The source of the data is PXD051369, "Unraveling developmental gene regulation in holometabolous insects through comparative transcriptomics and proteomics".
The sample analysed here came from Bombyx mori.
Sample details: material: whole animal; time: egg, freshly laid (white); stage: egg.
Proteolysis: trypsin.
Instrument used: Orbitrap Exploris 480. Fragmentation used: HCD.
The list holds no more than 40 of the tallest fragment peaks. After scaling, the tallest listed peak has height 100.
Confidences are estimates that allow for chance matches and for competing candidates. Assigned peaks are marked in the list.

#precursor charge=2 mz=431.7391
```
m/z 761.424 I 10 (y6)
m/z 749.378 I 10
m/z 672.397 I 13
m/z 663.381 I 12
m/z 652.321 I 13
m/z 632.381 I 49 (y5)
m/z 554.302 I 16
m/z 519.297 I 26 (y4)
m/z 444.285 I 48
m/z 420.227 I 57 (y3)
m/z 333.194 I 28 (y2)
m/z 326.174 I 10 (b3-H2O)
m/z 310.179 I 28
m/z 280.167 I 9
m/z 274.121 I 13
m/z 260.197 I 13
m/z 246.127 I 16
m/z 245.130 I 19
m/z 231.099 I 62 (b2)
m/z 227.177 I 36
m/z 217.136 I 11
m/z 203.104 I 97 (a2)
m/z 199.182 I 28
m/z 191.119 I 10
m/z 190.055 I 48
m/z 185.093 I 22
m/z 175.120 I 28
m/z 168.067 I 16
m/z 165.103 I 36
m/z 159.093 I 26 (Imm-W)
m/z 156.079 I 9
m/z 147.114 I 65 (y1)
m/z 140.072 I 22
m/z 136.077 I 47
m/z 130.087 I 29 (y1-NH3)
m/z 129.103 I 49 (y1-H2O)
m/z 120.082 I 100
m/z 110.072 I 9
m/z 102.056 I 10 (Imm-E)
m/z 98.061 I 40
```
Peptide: TELVSWK (almost certain)
Modifications: none
Calculated mass: 861.4596 Da
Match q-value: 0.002
Precursor neutral mass: 861.464 Da
Termini: one end was not made by the enzyme
Residues whose order the peaks leave open: none